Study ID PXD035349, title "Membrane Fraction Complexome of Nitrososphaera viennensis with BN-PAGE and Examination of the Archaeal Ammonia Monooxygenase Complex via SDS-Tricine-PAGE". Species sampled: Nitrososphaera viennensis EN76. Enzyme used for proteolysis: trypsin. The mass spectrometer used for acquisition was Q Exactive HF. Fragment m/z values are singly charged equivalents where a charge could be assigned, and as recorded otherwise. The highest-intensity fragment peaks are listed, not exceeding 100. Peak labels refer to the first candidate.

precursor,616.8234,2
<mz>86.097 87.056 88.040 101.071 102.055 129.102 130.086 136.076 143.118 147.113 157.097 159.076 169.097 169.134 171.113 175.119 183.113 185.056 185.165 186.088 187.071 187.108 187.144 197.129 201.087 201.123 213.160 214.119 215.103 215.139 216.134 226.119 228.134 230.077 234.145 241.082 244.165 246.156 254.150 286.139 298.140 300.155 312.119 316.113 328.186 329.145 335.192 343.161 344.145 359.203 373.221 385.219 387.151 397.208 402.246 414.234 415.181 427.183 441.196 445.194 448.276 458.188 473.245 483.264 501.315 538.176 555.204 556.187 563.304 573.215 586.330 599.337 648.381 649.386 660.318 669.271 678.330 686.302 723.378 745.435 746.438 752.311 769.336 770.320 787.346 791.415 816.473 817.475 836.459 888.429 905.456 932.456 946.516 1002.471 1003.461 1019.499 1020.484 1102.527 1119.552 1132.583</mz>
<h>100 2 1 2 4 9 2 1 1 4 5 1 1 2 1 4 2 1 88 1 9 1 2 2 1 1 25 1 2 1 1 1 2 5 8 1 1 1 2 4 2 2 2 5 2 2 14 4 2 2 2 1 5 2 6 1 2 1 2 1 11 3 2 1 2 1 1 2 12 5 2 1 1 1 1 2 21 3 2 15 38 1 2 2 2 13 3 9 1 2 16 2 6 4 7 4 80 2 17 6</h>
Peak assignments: 147.113 [y1], 234.145 [y2], 335.192 [y3], 448.276 [y4], 563.304 [y5], 678.330 [y6], 791.415 [y7], 905.456 [y8], 1020.484 [y9], 1119.552 [y10], 213.160 [b2], 328.186 [b3], 129.102 [y1-18], 130.086 [y1-17], 216.134 [y2-18], 660.318 [y6-18], 888.429 [y8-17], 1002.471 [y9-18], 1003.461 [y9-17], 1102.527 [y10-17], 185.165 [a2], 187.108 [internal VN(+0.98)-28], 187.144 [internal LT-28], 197.129 [internal LT-18], 215.103 [internal VN(+0.98)], 215.139 [internal LT], 228.134 [internal NL], 230.077 [internal N(+0.98)N], 329.145 [internal VN(+0.98)N], 343.161 [internal N(+0.98)NL], 344.145 [internal LDD], 445.194 [internal DDLT], 458.188 [internal N(+0.98)NLD], 86.097 [L/I immonium], 87.056 [N immonium], 88.040 [D immonium]
Call: IVN(+0.98)NLDDLTSK 99%
Precursor error: +2.1 ppm
Backbone bonds with an ion: 10 of 10
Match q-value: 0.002
Observed mass: 1231.632 Da
Order not shown by the fragments: none